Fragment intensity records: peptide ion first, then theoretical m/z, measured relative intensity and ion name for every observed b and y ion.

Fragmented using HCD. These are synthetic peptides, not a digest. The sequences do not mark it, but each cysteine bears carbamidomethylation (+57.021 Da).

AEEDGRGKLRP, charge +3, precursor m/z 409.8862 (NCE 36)
116.071	15	y1
201.087	16	b2
272.172	8	y2
385.256	8	y3
392.251	100	y7 2+
449.764	36	y8 2+
514.286	75	y9 2+
570.372	16	y5
578.807	48	y10 2+

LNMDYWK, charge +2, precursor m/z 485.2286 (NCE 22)
147.113	11	y1
228.134	58	b2
333.192	11	y2
359.175	3	b3
371.665	3	y5 2+
428.687	4	y6 2+
474.202	3	b4
496.255	18	y3
611.282	25	y4
637.265	1	b5
742.323	100	y5
823.344	2	b6
856.366	74	y6

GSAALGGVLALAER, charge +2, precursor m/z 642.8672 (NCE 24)
145.061	1	b2
175.119	2	y1
216.098	9	b3
287.135	33	b4
304.162	4	y2
375.199	9	y3
400.219	23	b5
414.751	1	y8 2+
443.261	1	y9 2+
457.241	6	b6
488.283	9	y4
499.803	3	y10 2+
514.262	3	b7
535.322	2	y11 2+
559.320	18	y5
570.840	2	y12 2+
613.330	6	b8
672.404	28	y6
726.414	3	b9
771.472	7	y7
797.452	3	b10
828.494	26	y8
885.515	100	y9
910.536	2	b11
981.573	1	b12
998.599	25	y10
1069.636	3	y11
1110.615	1	b13
1140.674	1	y12

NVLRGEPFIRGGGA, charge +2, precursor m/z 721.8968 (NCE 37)
147.076	16	y2
214.119	75	b2
327.203	13	b3
417.220	12	y5
483.304	17	b4
591.841	26	b10 2+
669.368	61	b6
677.373	12	y7
774.426	100	y8
903.468	16	y9
960.490	67	y10
1026.573	25	b9

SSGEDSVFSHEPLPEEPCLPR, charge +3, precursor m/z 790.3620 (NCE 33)
175.071	15	b2
175.119	7	y1
232.093	5	b3
272.172	12	y2
321.673	9	y5 2+
361.135	5	b4
385.256	3	y3
476.162	4	b5
499.242	46	y8 2+
545.286	5	y4
563.194	2	b6
581.736	4	b11 2+
630.262	2	b12 2+
642.339	73	y5
662.263	2	b7
737.361	4	y12 2+
771.382	29	y6
780.877	3	y13 2+
854.412	5	y14 2+
900.424	20	y7
947.462	6	y16 2+
997.477	100	y8
1004.975	9	y17 2+
1033.422	3	b10
1098.007	11	y19 2+
1110.561	4	y9
1141.523	2	y20 2+
1162.465	15	b11
1207.614	48	y10
1259.517	3	b12
1336.657	9	y11
1372.602	13	b13
1473.715	2	y12

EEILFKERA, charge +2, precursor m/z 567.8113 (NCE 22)
246.156	9	y2
259.092	51	b2
372.177	45	b3
375.199	18	y3
382.227	12	y6 2+
438.769	100	y7 2+
485.261	19	b4
503.290	70	y8 2+
503.294	70	y4
523.287	35	b8 2+
632.329	8	b5
650.362	91	y5
763.446	71	y6
876.530	24	y7
889.467	5	b7

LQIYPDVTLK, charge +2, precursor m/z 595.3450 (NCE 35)
147.113	15	y1
242.150	100	b2
260.197	6	y2
336.700	8	y6 2+
355.234	12	b3
361.245	16	y3
418.232	3	y7 2+
460.313	15	y4
518.297	2	b4
575.340	4	y5
672.393	58	y6
835.456	36	y7
948.540	38	y8

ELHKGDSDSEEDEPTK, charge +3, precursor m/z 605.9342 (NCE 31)
147.113	18	y1
243.134	7	b2
248.160	10	y2
345.213	80	y3
380.193	7	b3
424.188	11	y7 2+
441.701	24	b8 2+
467.704	16	y8 2+
474.256	29	y4
485.217	8	b9 2+
549.739	17	b10 2+
589.283	52	y5
671.773	15	b12 2+
718.325	100	y6
718.805	22	y13 2+
736.295	7	b13 2+
767.368	7	b7
787.334	65	y14 2+
847.368	47	y7
882.395	13	b8
934.400	46	y8
969.427	6	b9
1049.427	7	y9
1098.470	7	b10
1308.507	6	y12

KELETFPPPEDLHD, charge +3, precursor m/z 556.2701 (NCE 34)
134.045	79	y1
258.145	18	b2
271.104	85	y2
363.159	15	y6 2+
371.229	13	b3
384.188	29	y3
411.685	83	y7 2+
460.211	51	y8 2+
499.215	5	y4
500.271	21	b4
520.277	8	b9 2+
584.798	6	b10 2+
601.319	39	b5
628.257	11	y5
725.310	90	y6
748.388	91	b6
822.363	100	y7
919.416	24	y8